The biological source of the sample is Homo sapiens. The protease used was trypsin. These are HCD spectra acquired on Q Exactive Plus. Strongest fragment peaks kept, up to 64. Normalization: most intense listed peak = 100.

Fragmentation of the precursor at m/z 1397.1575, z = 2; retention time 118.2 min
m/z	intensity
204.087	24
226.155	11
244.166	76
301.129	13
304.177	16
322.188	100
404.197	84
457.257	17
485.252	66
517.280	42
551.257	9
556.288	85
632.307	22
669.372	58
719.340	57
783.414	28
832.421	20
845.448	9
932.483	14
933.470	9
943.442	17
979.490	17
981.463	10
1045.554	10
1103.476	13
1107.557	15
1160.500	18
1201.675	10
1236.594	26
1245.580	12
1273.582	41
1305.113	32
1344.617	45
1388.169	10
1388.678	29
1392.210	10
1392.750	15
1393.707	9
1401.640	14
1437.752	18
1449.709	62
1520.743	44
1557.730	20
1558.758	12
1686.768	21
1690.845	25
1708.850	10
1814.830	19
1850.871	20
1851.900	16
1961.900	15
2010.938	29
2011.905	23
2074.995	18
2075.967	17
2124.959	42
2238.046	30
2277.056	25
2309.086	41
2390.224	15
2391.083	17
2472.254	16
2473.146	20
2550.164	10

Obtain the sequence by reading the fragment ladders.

Precursor at m/z 1397.1575 and 2+, hence neutral mass 2792.300 Da.

y ladder from the C-terminus, baseline water + proton = 19.018:
y2 244.166: +225.148 = a gap that may be K + P (this step gives no order)
y3 404.197: +160.031 = C(+57.02)
y4 517.280: +113.083 = L/I
y5 632.307: +115.027 = D
y6 719.340: +87.033 = S
y7 832.421: +113.081 = L/I
y8 979.490: +147.069 = F
y9 1107.557: +128.067 = Q
y10 1236.594: +129.037 = E
y(n) 1449.709: +213.115 = a gap that may be G + R, or N + V (this step gives no order)
y(n) 1520.743: +71.034 = A
y(n) 1690.845: +170.102 = a gap that may be A + V, or G + L/I (this step gives no order)
y(n) 1850.871: +160.026 = C(+57.02)
y(n) 2124.959: +274.088 = a gap that may be C(+57.02) + N (this step gives no order)
y(n) 2238.046: +113.087 = L/I
y(n) 2309.086: +71.040 = A
Step from the final y ion to the whole peptide (MH+): 484.22 = unidentified residues

b ions in order from the N-terminus, measured from a proton (1.007):
b(n) 322.188: +321.181 = unidentified residues
b(n) 485.252: +163.064 = Y
b(n) 556.288: +71.036 = A
b(n) 669.372: +113.084 = L/I
b(n) 783.414: +114.042 = N
b(n) 943.442: +160.028 = C(+57.02)
b(n) 1103.476: +160.034 = C(+57.02)
b(n) 1160.500: +57.024 = G
b(n) 1273.582: +113.082 = L/I
b(n) 1344.617: +71.035 = A
b(n) 1401.640: +57.023 = G
b(n) 1557.730: +156.090 = a gap that may be R, or G + V (this step gives no order)
b(n) 1686.768: +129.038 = E
b(n) 1814.830: +128.062 = Q
b(n) 1961.900: +147.070 = F
b(n) 2074.995: +113.095 = L/I
b(n) 2277.056: +202.061 = a gap that may be A + M, or D + S (this step gives no order)
b(n) 2550.164: +273.108 = a gap that may be C(+57.02) + L/I, or S + W (this step gives no order)
Step from the last b ion to MH+ less water: 225.13 = a gap that may be K + P (this step gives no order)

Combined: [321.181]YALNC(cam)C(cam)GLAG[156.090]EQFLSDLC(cam)[225.148]. These steps give only the mass of each gap. L = Leu or Ile.

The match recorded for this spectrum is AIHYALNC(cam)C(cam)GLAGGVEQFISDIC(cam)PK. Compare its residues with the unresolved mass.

AIH weighs 321.180, for the gap of 321.181.
GV weighs 156.090, for the gap of 156.090.
PK weighs 225.148, for the gap of 225.148.
Total: 2792.308 Da calculated, 2792.300 Da from the precursor.

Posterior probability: 99%
Fragment ions: 226.155 = y2-H2O; 244.166 = y2; 301.129 = internal HY; 304.177 = b3-H2O; 322.188 = b3; 404.197 = y3; 457.257 = a4; 485.252 = b4; 517.280 = y4; 556.288 = b5; 632.307 = y5; 669.372 = b6; 719.340 = y6; 783.414 = b7; 832.421 = y7; 943.442 = b8; 979.490 = y8; 981.463 = b18++; 1103.476 = b9; 1107.557 = y9; 1160.500 = b10; 1236.594 = y10; 1245.580 = a11; 1273.582 = b11; 1305.113 = y23++; 1344.617 = b12; 1388.169 = parent-H2O++; 1388.678 = parent-H2O++ isotope; 1401.640 = b13; 1449.709 = y13; 1520.743 = y14; 1557.730 = b15; 1686.768 = b16; 1690.845 = y16; 1814.830 = b17; 1850.871 = y17; 1961.900 = b18; 2074.995 = b19; 2124.959 = y19; 2238.046 = y20; 2277.056 = b21; 2309.086 = y21; 2550.164 = b23